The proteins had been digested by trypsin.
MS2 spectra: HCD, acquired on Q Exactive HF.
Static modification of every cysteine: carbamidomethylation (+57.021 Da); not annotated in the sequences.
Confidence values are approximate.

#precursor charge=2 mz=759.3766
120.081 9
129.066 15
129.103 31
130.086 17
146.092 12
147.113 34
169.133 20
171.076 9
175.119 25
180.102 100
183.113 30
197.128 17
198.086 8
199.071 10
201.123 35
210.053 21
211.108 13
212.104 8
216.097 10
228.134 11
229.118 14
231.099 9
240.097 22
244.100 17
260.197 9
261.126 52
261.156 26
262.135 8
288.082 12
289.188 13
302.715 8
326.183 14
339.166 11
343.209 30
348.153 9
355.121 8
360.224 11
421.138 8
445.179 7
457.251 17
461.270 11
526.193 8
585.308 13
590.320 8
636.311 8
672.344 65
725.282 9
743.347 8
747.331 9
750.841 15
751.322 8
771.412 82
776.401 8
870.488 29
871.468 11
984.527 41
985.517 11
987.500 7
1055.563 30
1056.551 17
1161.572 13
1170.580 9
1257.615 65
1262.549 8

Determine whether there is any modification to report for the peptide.
Yes, the peptide bears oxidation on M2.

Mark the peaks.
175.119 -> y1, 343.209 -> y3, 457.251 -> y4, 585.308 -> y5, 672.344 -> y6, 771.412 -> y7, 870.488 -> y8, 984.527 -> y9, 1055.563 -> y10, 1170.580 -> y11, 1257.615 -> y12, 261.126 -> b2, 348.153 -> b3, 747.331 -> b7, 326.183 -> y3-NH3, 197.128 -> b2-CH4SO, 445.179 -> b4-H2O, 198.086 -> int SQ-H2O, 212.104 -> int NP, 216.097 -> int SQ, 421.138 -> int M(+15.99)SDA

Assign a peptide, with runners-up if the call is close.
LM(+15.99)SDANVVSQNPAR
Assignment confidence: 99%
Could also be: none in contention

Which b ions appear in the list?
b2, b3 and b7.